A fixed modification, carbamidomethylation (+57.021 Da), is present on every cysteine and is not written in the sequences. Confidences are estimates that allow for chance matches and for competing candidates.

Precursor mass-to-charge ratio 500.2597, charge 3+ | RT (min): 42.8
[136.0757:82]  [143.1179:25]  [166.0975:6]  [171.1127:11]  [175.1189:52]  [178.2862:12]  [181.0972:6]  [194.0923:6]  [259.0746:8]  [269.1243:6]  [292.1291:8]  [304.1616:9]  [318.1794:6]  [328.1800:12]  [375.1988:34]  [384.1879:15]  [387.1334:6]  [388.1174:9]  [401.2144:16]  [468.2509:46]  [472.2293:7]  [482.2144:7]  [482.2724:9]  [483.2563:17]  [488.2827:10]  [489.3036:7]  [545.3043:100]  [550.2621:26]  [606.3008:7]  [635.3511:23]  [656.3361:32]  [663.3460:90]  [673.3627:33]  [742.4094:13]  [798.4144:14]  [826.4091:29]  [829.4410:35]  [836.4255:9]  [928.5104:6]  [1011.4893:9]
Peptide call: ERTYLYQGIAER
Estimated confidence: 99%
Precursor mass error: -0.2 ppm; Matched intensity: 72%; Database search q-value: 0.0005; From protein: Small heat shock protein IbpA (ibpA, P0C055); Residues: 82-93; Protein's organism: Escherichia coli; Observed mass: 1497.757 Da; Residues the ladder does not order: E1-Y4
Annotation:
[136.0757:82](imm. Y)  [143.1179:25](int. GI-CO)  [166.0975:6](?)  [171.1127:11](int. GI)  [175.1189:52](y1)  [178.2862:12](?)  [181.0972:6](?)  [194.0923:6](?)  [259.0746:8](?)  [269.1243:6](b2-NH3)  [292.1291:8](int. YQ)  [304.1616:9](y2)  [318.1794:6](?)  [328.1800:12](y6-H2O++)  [375.1988:34](y3)  [384.1879:15](?)  [387.1334:6](?)  [388.1174:9](?)  [401.2144:16](?)  [468.2509:46](?)  [472.2293:7](?)  [482.2144:7](?)  [482.2724:9](?)  [483.2563:17](?)  [488.2827:10](y4)  [489.3036:7](?)  [545.3043:100](y5)  [550.2621:26](b4)  [606.3008:7](?)  [635.3511:23](a5)  [656.3361:32](y6-NH3)  [663.3460:90](b5)  [673.3627:33](y6)  [742.4094:13](?)  [798.4144:14](a6)  [826.4091:29](b6)  [829.4410:35](?)  [836.4255:9](y7)  [928.5104:6](?)  [1011.4893:9](b8)

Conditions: The sample derives from Escherichia coli. Digestion protease: trypsin. MS used: Orbitrap Fusion Lumos.